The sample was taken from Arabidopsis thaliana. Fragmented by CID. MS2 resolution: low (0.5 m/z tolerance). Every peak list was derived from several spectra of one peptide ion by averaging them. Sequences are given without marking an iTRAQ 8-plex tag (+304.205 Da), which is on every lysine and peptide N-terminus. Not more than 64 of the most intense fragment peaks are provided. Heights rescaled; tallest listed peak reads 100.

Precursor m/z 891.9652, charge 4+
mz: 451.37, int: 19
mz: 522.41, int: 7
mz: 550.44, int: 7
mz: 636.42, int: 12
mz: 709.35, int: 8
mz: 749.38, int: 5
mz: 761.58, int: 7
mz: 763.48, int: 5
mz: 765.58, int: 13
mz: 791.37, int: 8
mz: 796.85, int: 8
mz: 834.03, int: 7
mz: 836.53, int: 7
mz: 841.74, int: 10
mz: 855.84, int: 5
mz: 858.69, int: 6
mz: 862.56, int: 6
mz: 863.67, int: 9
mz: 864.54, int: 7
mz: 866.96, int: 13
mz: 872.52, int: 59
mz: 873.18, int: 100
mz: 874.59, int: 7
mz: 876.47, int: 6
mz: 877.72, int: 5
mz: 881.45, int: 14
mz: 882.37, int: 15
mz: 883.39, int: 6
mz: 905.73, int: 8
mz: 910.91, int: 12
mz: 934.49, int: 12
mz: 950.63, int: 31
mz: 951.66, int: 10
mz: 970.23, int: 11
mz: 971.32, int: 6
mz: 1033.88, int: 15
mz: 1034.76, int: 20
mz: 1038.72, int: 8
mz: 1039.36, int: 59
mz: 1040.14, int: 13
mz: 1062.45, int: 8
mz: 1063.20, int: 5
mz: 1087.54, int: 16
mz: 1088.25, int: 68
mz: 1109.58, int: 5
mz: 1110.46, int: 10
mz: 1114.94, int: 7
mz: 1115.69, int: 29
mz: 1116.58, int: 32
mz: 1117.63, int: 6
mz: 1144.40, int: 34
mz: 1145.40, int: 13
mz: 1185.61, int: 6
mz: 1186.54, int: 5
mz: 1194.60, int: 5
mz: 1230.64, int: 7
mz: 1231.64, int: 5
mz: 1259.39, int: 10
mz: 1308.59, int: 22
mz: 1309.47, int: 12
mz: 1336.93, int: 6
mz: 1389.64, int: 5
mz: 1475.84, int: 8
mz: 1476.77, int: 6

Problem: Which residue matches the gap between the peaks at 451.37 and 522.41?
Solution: It works out to 71.04, which fits alanine (A) (residue mass 71.04).

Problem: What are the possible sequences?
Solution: VELVTEGEVVHGQQEQGYTQVGGAENAK - 99%

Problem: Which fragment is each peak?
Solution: [(451.37, "y_1"), (522.41, "y_2"), (636.42, "y_3"), (765.58, "y_4"), (836.53, "y_5"), (841.74, "b_13++"), (876.47, "y_6-NH3"), (905.73, "b_14++"), (950.63, "y_7"), (951.66, "y_7 M+1"), (970.23, "b_15++"), (1033.88, "b_16++"), (1144.40, "b_18++"), (1308.59, "b_21++"), (1336.93, "b_22++")]

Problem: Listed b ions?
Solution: b13, b14, b15, b16, b18, b21 and b22.